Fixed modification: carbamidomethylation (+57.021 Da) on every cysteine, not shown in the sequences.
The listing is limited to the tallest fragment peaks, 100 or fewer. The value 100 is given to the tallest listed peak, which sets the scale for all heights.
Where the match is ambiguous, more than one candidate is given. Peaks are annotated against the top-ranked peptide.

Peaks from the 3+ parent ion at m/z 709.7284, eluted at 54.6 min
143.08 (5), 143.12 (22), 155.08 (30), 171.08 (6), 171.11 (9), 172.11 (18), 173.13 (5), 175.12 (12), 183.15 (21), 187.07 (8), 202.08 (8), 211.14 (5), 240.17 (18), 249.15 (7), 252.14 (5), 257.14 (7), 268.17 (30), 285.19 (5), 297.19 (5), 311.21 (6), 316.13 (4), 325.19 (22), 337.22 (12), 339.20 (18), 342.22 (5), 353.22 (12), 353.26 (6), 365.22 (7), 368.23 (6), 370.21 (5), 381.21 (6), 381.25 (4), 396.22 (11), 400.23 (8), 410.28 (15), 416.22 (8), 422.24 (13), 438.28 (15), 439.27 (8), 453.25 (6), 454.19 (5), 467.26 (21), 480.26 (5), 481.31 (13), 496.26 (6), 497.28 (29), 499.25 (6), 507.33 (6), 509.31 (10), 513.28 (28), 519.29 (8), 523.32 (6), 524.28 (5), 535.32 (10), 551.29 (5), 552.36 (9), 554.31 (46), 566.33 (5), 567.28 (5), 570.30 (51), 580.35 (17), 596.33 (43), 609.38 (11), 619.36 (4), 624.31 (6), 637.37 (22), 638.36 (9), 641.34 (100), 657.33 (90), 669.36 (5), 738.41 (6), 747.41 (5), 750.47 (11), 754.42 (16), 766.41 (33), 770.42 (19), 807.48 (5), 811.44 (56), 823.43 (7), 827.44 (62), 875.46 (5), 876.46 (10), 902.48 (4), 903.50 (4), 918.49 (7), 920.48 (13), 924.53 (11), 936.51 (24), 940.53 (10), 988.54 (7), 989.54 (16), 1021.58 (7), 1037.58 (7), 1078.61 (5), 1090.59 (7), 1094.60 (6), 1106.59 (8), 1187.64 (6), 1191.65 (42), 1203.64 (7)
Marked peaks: 143.08 (internal P(+15.99)G-CO), 143.12 (a2+), 155.08 (internal PG), 171.08 (internal P(+15.99)G), 171.11 (b2+), 175.12 (y1+), 183.15 (internal LP-CO), 187.07 (internal GE), 211.14 (internal LP), 240.17 (a3+), 252.14 (internal PGP), 257.14 (y5++), 268.17 (b3+), 297.19 (a4+), 325.19 (b4+), 339.20 (internal PGIA), 365.22 (internal PGPL), 396.22 (internal PGIAG), 416.22 (y4+), 422.24 (internal PGPLG), 467.26 (internal PGIAGA), 481.31 (a6+), 496.26 (y5-NH3+), 509.31 (b6+), 513.28 (y5+), 519.29 (y11++), 535.32 (internal PGPLGI), 566.33 (b7+), 570.30 (y6+), 596.33 (y13++), 609.38 (a8+), 619.36 (b8-H2O+), 637.37 (b8+), 657.33 (y7+), 770.42 (y8+), 807.48 (b10+), 827.44 (y9+), 940.53 (y10+), 1037.58 (y11+), 1090.59 (b13+), 1094.60 (y12+), 1187.64 (b14+), 1191.65 (y13+)
Proposed sequence: GLPGIAGALGEPGPLGISGPP(+15.99)GAR [35%] or GLPGIAGALGEP(+15.99)GPLGISGPPGAR [20%] or GLPGIAGALGEPGP(+15.99)LGISGPPGAR [15%] or something else [30%]
Too few site-determining ions to place the modification firmly.

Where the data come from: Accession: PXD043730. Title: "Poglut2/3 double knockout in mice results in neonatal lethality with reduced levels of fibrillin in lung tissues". organism=Mus musculus. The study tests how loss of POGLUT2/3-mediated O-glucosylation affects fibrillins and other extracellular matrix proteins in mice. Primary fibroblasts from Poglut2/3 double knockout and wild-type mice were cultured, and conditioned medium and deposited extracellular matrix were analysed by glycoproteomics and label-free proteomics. The sample was digested using trypsin. Acquisition details: instrument Q Exactive, fragmentation HCD.